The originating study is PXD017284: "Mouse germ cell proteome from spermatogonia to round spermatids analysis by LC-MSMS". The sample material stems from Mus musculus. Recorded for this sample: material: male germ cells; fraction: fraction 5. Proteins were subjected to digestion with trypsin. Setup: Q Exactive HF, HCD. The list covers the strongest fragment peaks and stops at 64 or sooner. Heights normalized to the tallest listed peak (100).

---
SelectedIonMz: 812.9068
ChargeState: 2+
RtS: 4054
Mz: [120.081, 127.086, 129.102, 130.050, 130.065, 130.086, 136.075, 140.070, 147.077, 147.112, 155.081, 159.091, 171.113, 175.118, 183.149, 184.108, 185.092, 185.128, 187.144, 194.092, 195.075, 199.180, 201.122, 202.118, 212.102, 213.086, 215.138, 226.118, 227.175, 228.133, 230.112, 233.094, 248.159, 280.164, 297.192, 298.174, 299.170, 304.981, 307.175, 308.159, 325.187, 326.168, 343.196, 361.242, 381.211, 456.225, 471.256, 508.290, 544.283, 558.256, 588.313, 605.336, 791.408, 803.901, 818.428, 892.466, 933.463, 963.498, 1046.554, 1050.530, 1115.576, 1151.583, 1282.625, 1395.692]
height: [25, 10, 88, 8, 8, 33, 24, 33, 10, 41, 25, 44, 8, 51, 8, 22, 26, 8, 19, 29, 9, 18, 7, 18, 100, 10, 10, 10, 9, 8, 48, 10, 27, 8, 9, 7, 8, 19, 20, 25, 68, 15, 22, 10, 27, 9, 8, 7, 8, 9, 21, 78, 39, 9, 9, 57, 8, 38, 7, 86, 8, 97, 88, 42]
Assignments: 212.102 b2-H2O; 1151.583 y10; 1282.625 y11; 1050.530 y9; 605.336 y5; 325.187 b3-H2O; 892.466 y7; 175.118 y1; 230.112 b2; 159.091 W immonium; 1395.692 y12; 791.408 y6; 963.498 y8; 136.075 Y immonium; 343.196 b3; 588.313 y5-NH3; 187.144 internal-TI-CO; 202.118 a2; 326.168 b3-NH3; 213.086 b2-NH3; 215.138 internal-TI; 233.094 internal-MT; 456.225 b4-H2O; 803.901 precursor-H2O++; 558.256 b5-NH3; 171.113 internal-AV; 508.290 y4
Match: QTIMTSATWPYAVR
How sure: 99%
Modified residues: none; Molecular formula: C73H113N19O21S; Cleavages seen: 10 of 13; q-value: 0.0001; Source protein: RNA helicase (Ddx43, D3Z6P9); Neutral mass: 1623.799 Da